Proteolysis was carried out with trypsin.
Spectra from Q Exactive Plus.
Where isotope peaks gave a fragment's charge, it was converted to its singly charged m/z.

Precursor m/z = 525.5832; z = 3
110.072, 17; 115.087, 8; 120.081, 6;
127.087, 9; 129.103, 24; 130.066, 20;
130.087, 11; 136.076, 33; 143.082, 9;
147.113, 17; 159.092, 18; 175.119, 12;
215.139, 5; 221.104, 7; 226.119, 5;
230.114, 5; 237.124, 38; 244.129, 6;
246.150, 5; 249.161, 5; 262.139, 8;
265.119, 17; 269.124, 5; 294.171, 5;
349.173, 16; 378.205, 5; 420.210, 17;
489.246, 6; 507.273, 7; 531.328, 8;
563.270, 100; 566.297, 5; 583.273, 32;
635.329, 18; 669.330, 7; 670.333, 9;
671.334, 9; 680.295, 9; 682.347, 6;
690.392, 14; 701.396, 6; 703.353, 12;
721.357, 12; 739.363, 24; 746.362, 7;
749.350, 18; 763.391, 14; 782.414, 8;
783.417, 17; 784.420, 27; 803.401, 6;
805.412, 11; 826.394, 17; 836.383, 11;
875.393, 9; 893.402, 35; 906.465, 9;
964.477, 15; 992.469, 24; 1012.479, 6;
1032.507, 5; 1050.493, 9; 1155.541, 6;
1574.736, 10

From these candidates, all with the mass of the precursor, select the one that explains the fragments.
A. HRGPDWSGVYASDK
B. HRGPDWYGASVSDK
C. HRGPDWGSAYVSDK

A (HRGPDWSGVYASDK). b and y ions matched: 16 for A, 8 for B and 10 for C.

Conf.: 0.99
Ion assignments: 563.270 is b5, 893.402 is b8, 136.076 is imm. Y, 583.273 is y5, 992.469 is b9, 129.103 is y1-18, 739.363 is y7, 749.350 is b6, 159.092 is imm. W, 420.210 is y4, 826.394 is y8, 147.113 is y1, 110.072 is imm. H, 349.173 is y3, 964.477 is a9, 721.357 is y7-18, 130.087 is y1-17, 836.383 is b7, 1574.736 is precursor, 875.393 is b8-18, 262.139 is y2, 1012.479 is y9, 1155.541 is b10, 682.347 is y6, 244.129 is y2-18, 294.171 is b2